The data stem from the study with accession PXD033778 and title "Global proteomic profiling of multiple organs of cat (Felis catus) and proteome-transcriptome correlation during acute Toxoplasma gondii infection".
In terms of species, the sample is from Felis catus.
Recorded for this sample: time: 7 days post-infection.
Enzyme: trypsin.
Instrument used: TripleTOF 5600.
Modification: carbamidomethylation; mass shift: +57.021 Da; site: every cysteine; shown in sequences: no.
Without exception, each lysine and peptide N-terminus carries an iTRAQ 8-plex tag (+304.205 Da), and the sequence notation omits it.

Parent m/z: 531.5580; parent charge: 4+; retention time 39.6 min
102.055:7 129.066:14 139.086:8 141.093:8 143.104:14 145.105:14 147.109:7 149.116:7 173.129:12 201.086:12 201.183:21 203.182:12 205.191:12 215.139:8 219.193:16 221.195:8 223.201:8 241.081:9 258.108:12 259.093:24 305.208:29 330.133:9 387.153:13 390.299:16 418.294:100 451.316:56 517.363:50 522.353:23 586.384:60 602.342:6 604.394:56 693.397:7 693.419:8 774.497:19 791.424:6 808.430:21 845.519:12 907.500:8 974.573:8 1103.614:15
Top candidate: LVSIGAEEIVDGNAK
Assignment confidence: high
Next best: none found
Monoisotopic mass: 2122.2095 Da; Bond coverage: 11 of 14; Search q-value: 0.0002; Organism: Felis catus; Neutral mass: 2122.203 Da; Stretches of unproven order: I4-G5, A6-E7, G12-N13
Fragment ions: 102.06 = imm(E) | 129.07 = internal-GA | 201.09 = internal-AE | 241.08 = internal-EE-H2O | 258.11 = internal-GAE | 259.09 = internal-EE | 305.21 = intact tag | 390.30 = a1+ | 418.29 = b1+ | 451.32 = y1+ | 517.36 = b2+ | 522.35 = y2+ | 586.38 = b3-H2O+ | 604.39 = b3+ | 693.42 = y4+ | 774.50 = b5+ | 791.42 = y5-NH3+ | 808.43 = y5+ | 907.50 = y6+ | 974.57 = b7+ | 1103.61 = b8+